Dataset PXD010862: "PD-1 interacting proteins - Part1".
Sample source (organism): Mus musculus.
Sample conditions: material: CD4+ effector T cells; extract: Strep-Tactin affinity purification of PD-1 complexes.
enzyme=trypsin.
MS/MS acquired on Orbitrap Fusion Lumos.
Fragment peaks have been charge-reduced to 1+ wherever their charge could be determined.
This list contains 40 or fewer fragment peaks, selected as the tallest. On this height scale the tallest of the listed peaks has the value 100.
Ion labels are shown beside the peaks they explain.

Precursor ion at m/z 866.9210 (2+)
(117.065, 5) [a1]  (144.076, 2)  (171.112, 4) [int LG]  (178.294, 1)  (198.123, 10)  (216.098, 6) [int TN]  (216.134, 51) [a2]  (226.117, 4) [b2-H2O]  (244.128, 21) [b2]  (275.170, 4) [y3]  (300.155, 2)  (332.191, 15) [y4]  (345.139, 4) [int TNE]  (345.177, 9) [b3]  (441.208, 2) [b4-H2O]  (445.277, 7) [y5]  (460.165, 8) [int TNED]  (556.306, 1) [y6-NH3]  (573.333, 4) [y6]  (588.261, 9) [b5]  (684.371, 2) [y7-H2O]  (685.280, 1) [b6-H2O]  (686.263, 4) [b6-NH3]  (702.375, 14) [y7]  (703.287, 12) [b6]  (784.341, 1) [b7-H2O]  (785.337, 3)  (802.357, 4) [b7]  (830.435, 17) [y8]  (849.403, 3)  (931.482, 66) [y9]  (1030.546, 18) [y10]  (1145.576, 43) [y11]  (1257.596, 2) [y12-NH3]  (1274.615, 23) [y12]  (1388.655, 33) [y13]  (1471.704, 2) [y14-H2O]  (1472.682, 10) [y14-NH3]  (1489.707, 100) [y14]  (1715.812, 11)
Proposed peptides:
  [+57.0215]-SVTNEDVTQEQLGGAK (very weak)
Neutral mass: 1731.827 Da